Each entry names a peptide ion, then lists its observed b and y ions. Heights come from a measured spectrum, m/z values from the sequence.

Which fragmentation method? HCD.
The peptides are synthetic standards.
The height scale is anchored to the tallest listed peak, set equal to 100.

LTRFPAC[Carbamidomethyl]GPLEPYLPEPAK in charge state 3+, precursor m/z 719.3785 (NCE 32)
147.113 15 y1
215.139 6 b2
218.150 4 y2
308.184 3 b5++
315.203 58 y3
371.240 9 b3
444.245 4 y4
452.229 20 b8++
457.753 24 y8++
500.755 24 b9++
518.309 4 b4
541.298 85 y5
557.297 4 b10++
621.819 5 b11++
627.342 3 y11++
654.382 20 y6
670.345 3 b12++
686.398 14 b6
817.445 14 y7
846.429 18 b7
903.451 65 b8
914.498 100 y8
921.466 3 b16++
971.498 7 y17++
1043.541 14 y9
1113.587 10 b10
1156.625 6 y10
1242.630 27 b11
1253.678 4 y11
1310.699 3 y12

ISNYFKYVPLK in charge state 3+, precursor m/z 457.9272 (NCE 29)
147.113 28 y1
179.128 1 y3++
201.123 6 b2
260.197 8 y2
315.166 2 b3
357.250 63 y3
374.242 1 y6++
447.776 2 y7++
456.318 10 y4
478.230 1 b4
529.308 17 y8++
586.329 13 y9++
619.381 19 y5
625.298 1 b5
629.845 100 y10++
747.476 17 y6
894.545 22 y7
916.456 2 b7
1015.525 1 b8
1057.608 8 y8
1112.578 5 b9

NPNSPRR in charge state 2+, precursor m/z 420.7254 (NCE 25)
175.119 37 y1
212.103 13 b2
315.178 17 y5++
326.146 2 b3
331.220 2 y2
363.704 91 y6++
413.178 3 b4
428.273 12 y3
515.305 11 y4
629.348 100 y5
666.332 27 b6

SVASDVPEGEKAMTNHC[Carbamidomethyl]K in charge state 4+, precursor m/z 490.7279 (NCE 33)
147.113 10 y1
187.108 53 b2
258.145 7 b3
307.143 18 y2
330.150 1 y5++
345.177 14 b4
444.202 9 y3
460.204 2 b5
467.880 21 y12+++
495.236 3 y8++
558.245 4 y4
559.272 1 b6
588.268 15 y10++
652.790 13 y11++
659.293 9 y5
701.316 100 y12++
701.830 66 b14++
750.850 8 y13++
790.333 9 y6
808.364 7 y14++
851.880 4 y15++
861.371 16 y7
989.466 7 y8
1175.530 6 y10
1304.572 3 y11

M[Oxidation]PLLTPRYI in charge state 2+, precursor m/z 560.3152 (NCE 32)
245.095 28 b2
274.663 2 y4++
295.165 1 y2
358.180 32 b3
413.236 1 b7++
451.266 3 y3
471.264 8 b4
486.797 9 y8++
494.768 4 b8++
548.319 61 y4
572.311 1 b5
649.367 75 y5
762.451 100 y6
875.535 52 y7
972.588 36 y8

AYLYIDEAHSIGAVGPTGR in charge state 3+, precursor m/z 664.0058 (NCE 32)
175.119 5 y1
215.624 4 y4++
232.140 1 y2
235.108 100 b2
244.135 1 y5++
333.188 3 y3
348.192 42 b3
430.241 17 y4
487.262 49 y5
511.255 4 b4
526.286 23 y11++
561.804 9 y12++
586.331 17 y6
626.326 9 y13++
657.368 12 y7
683.839 33 y14++
714.389 64 y8
740.381 54 y15++
821.913 78 y16++
827.473 27 y9
878.455 42 y17++
914.505 52 y10
1051.564 28 y11
1122.601 10 y12
1251.644 3 y13
1366.671 6 y14

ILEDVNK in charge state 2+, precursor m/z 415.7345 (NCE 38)
147.113 31 y1
227.175 13 b2
261.156 100 y2
360.224 41 y3
475.251 26 y4
604.294 36 y5
717.378 28 y6

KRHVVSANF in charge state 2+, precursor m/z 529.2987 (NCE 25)
166.086 7 y1
280.129 30 y2
285.203 5 b2
310.703 2 b5++
351.166 5 y3
354.219 4 b6++
389.738 14 b7++
422.262 3 b3
438.198 11 y4
446.759 100 b8++
537.267 6 y5
620.399 49 b5
636.335 1 y6
707.431 7 b6
773.394 6 y7
778.468 31 b7
892.511 10 b8
929.495 2 y8

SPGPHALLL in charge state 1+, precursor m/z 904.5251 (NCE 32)
547.262 78 b6
566.366 9 y5
660.346 100 b7
663.419 30 y6
720.440 15 y7
773.430 69 b8
817.493 19 y8